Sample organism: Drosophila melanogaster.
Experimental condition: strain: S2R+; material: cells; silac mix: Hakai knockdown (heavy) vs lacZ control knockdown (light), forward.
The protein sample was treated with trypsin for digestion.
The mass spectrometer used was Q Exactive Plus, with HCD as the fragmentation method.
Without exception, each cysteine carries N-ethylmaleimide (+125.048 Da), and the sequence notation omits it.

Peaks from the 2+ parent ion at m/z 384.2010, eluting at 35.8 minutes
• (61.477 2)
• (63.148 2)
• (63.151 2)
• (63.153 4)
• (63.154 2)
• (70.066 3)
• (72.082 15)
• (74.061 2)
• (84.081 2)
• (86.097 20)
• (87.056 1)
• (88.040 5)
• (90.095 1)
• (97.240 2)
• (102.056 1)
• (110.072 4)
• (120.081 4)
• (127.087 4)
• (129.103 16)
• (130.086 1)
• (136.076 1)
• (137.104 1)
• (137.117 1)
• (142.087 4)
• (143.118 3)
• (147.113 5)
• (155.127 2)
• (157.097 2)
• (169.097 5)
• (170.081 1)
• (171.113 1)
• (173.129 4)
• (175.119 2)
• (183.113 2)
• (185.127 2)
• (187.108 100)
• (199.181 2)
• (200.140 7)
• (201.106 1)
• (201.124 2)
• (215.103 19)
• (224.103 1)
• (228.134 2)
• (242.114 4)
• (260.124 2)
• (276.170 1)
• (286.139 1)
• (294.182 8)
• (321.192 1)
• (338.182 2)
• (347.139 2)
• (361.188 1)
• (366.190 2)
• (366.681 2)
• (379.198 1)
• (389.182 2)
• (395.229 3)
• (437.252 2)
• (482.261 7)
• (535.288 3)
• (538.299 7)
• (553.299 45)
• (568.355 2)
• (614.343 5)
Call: DVASTFK, 80%; or something unlisted, 20%
Annotated peaks: a2 187.108 | y5 553.299 | b2 215.103 | y1-H2O 129.103 | imm(V) 72.082 | y2 294.182 | y4 482.261 | y1 147.113 | a1 88.040 | int(AST-H2O) 242.114 | imm(F) 120.081 | y3 395.229 | y5-H2O 535.288 | int(VA-CO) 143.118 | imm(T) 74.061 | imm(K-NH3) 84.081 | int(AST) 260.124 | b3 286.139 | y1-NH3 130.086 | int(VA) 171.113 | y2-H2O 276.170